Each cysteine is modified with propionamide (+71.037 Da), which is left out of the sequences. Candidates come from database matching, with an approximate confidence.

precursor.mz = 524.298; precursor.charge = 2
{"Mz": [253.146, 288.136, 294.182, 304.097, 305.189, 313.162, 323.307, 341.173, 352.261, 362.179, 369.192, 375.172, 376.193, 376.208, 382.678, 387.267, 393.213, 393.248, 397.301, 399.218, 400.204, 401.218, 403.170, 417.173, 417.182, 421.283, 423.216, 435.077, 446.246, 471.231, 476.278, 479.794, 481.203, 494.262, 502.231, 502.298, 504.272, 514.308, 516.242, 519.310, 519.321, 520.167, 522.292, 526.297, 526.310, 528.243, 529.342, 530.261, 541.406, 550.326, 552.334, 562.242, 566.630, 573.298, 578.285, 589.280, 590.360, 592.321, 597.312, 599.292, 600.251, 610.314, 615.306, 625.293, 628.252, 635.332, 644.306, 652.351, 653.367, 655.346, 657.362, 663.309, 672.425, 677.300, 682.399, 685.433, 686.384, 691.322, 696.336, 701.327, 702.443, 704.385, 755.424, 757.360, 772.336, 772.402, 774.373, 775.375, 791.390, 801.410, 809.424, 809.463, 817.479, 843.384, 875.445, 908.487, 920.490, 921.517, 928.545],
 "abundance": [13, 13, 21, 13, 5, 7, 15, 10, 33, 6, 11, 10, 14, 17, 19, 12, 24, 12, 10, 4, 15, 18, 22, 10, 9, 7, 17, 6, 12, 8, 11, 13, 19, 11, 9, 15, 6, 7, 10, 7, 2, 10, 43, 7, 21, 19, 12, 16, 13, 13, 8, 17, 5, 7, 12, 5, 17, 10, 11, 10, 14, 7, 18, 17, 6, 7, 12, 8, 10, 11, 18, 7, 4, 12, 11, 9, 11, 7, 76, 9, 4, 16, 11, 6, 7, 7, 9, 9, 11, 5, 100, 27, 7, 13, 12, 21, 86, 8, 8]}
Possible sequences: {"[+26.0157]-LVLCEVFK": 0.90}
PTMs: an acetaldehyde adduct on the N-terminus | Monoisotopic mass: 1046.5834 Da | Cleavages seen: 6 of 7 | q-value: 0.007 | Neutral mass: 1046.581 Da
Peaks accounted for:
294.182 → y2
393.248 → y3
522.292 → y4
696.336 → y5
809.424 → y6
908.487 → y7
352.261 → b3
526.310 → b4
655.346 → b5
504.272 → y4-H2O
417.182 → int. LCE

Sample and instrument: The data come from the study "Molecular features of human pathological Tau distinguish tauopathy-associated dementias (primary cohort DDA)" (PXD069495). The origin of the sample is Homo sapiens. Recorded for this sample: material: cerebral cortex; clinical group: Alzheimer disease; extract: sarkosyl-insoluble fraction. Digestion: trypsin. MS instrument: timsTOF Pro.